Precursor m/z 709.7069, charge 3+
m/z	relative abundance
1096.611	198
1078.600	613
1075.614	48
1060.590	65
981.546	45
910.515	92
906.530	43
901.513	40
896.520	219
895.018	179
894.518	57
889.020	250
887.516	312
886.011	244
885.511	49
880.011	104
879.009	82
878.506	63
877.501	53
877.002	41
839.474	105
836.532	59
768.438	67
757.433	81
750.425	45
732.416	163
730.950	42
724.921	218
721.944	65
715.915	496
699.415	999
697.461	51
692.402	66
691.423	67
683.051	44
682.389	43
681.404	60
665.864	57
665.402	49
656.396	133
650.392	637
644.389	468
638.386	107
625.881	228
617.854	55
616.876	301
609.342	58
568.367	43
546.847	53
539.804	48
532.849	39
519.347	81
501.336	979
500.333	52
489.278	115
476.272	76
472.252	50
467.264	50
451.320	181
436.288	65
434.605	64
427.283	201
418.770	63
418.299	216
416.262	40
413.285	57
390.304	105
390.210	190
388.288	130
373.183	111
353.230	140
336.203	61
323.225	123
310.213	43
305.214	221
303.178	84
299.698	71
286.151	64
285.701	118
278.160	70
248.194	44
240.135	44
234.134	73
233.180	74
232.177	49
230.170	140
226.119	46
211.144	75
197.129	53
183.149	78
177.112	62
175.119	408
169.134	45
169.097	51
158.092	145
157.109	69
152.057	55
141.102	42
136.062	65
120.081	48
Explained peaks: 175.119 y1; 303.178 y3; 390.210 y4; 489.278 y5; 699.415 y7; 418.299 b1; 476.272 b5²⁺; 157.109 y1-H2O; 158.092 y1-NH3; 286.151 y3-NH3; 373.183 y4-NH3; 472.252 y5-NH3; 681.404 y7-H2O; 682.389 y7-NH3; 768.438 y8-H3PO4; 839.474 y9-H3PO4; 910.515 y10-H3PO4; 981.546 y11-H3PO4; 1078.600 y12-H3PO4; 539.804 y12-H3PO4²⁺; 617.854 y13-H3PO4²⁺; 715.915 y15-H3PO4²⁺; 501.336 b2-H3PO4; 697.461 b4-H3PO4; 427.283 b5-H3PO4²⁺; 467.264 b5-H2O²⁺; 546.847 b8-H3PO4²⁺; 665.864 b10-H3PO4²⁺; 390.304 a1; 141.102 int PA-CO; 169.097 int PA; 169.134 int PV-CO; 183.149 int PI-CO; 197.129 int PV; 211.144 int PI; 240.135 int PAA; 310.213 int PIV; 353.230 int PVR; 305.214 intact tag
Call: [TMTpro]-LT[Phospho]PVRPAAAS[Phospho]PIVSGAR 99%
Formula: C81[13C]7H154N24[15N]2O30P2
Monoisotopic mass: 2126.0975 Da
Precursor mass error: +0.6 ppm
Backbone bonds with an ion: 7 of 16
Precursor neutral mass: 2126.099 Da

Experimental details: The material is from Mus musculus. Sample conditions: run type: fraction series; material: leukemia cells from xenograft; health: CRLF2-rearranged Ph-like B-cell acute lymphoblastic leukemia; treatment: ruxolitinib in vivo; extract: TiO2 phosphopeptide enrichment; mixed channels: ruxolitinib 0, 3, 7, 28, 56 days in two xenograft models; fraction: 7. Proteolytic enzyme: trypsin. Mass spectrometer Q Exactive HF, fragmentation HCD.